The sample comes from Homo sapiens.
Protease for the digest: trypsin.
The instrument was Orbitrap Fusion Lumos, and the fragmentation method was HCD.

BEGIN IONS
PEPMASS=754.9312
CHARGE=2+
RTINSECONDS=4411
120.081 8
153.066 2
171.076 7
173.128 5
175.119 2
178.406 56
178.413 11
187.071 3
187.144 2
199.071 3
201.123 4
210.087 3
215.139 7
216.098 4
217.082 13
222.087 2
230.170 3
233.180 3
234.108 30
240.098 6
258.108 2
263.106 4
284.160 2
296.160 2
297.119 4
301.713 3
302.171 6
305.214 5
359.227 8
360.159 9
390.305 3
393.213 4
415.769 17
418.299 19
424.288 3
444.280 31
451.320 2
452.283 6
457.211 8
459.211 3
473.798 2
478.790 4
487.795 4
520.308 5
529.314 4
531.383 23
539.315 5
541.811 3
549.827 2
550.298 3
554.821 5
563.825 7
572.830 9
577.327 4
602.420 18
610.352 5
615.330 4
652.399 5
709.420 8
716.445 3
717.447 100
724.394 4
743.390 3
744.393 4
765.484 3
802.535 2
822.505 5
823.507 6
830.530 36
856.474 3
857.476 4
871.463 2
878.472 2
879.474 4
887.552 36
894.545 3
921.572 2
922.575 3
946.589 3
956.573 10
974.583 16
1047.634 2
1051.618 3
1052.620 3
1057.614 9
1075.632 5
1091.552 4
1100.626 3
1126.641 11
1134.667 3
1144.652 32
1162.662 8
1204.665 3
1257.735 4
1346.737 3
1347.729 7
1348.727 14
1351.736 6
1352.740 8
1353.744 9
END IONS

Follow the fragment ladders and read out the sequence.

Neutral mass 1507.848 Da (precursor m/z 754.9312, 2+).

b ions read from the N-terminal end; the starting point is a proton (1.007):
b1 418.299: +417.292 = L/I with the terminal +304.21
b2 531.383: +113.084 = L/I
b3 602.420: +71.037 = A
b4 717.447: +115.027 = D
b5 830.530: +113.083 = L/I
b6 887.552: +57.022 = G
b7 974.583: +87.031 = S
b8 1075.632: +101.049 = T
b9 1162.662: +87.030 = S
MH+ minus water minus the last b ion: 328.18 = an unresolved gap

Reading, N- to C-terminus: (tmtpro)-LLADLGSTS[328.18] (unresolved stretches are given as masses). L is written for L/I.

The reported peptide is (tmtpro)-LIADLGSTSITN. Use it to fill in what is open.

Gap 328.18 -> ITN (328.175)
Total: 1507.842 Da calculated, 1507.848 Da from the precursor.

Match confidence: 99%
Peak labels: int SI-CO 173.128; int AD 187.071; int IT-CO 187.144; int SI 201.123; int IT 215.139; y2-H2O 216.098; y2-NH3 217.082; y2 234.108; int TSI-H2O 284.160; int TSI 302.171; whole tag 305.214; a1 390.305; b1 418.299; b2 531.383; b3 602.420; b4 717.447; a5 802.535; b5 830.530; b6 887.552; a7 946.589; b7-H2O 956.573; b7 974.583; a8 1047.634; b8-H2O 1057.614; b8 1075.632; y11 1091.552; a9 1134.667; b9-H2O 1144.652; b9 1162.662; b10-H2O 1257.735